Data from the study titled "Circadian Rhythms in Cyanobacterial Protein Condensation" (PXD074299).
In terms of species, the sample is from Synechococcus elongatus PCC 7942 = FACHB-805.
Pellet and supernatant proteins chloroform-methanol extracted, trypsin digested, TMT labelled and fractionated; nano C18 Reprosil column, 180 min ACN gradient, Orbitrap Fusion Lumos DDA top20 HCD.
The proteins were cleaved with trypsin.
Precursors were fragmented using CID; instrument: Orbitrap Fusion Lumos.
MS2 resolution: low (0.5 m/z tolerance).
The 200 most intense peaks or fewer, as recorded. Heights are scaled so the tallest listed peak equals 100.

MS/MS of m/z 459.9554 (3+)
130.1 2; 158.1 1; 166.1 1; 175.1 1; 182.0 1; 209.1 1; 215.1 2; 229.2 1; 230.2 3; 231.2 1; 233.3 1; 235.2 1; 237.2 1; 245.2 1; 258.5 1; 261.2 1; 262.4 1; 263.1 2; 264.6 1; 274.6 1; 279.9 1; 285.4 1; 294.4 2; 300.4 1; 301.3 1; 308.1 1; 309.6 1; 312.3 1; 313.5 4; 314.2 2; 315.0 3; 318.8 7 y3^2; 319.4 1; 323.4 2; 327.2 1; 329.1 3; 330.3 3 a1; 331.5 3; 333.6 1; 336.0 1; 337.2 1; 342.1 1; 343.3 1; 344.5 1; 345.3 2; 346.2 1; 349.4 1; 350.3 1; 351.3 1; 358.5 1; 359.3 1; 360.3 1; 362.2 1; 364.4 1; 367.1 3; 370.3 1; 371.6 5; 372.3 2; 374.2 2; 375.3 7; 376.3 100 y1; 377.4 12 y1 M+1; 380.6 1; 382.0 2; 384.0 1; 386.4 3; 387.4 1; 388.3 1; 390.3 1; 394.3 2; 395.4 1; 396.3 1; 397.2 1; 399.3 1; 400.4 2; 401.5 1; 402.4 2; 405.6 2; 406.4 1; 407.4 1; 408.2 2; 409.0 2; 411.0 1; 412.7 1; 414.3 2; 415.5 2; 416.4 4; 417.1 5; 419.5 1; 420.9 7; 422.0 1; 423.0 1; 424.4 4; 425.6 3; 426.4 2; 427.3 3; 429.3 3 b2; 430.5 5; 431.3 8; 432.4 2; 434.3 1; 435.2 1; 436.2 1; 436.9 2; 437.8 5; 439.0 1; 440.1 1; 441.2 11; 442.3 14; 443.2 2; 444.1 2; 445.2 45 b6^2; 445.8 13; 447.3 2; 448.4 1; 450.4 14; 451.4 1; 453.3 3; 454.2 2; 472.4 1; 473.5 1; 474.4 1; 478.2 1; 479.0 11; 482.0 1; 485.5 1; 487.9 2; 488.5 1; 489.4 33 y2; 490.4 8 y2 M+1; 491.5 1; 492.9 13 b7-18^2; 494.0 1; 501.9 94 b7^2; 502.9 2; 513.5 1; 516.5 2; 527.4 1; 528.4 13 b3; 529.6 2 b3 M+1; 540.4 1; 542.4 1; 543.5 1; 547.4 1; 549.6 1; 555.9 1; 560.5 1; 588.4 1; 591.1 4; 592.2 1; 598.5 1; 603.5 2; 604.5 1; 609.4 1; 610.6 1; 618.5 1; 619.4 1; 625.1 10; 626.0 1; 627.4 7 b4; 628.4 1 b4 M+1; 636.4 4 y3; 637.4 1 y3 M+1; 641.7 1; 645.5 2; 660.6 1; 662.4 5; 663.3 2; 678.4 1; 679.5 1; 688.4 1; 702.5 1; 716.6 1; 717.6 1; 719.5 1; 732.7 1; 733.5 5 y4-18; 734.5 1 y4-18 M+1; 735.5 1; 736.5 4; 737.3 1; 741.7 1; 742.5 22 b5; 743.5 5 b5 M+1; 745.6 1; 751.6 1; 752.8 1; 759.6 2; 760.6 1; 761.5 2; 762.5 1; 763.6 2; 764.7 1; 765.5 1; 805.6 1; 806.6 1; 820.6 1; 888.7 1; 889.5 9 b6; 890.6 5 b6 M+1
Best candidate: (+229.16)-QAVVDFLK(+229.16)
Conf.: secure, 99%
Modified residues: a TMT 6/10/11-plex tag on the N-terminus and a TMT 6/10/11-plex tag on K8
Chemical formula: C59[13C]8H110N12[15N]2O16
Calculated monoisotopic mass: 1376.8433 Da
Error: +0.8 ppm
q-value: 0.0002
Precursor neutral mass: 1376.844 Da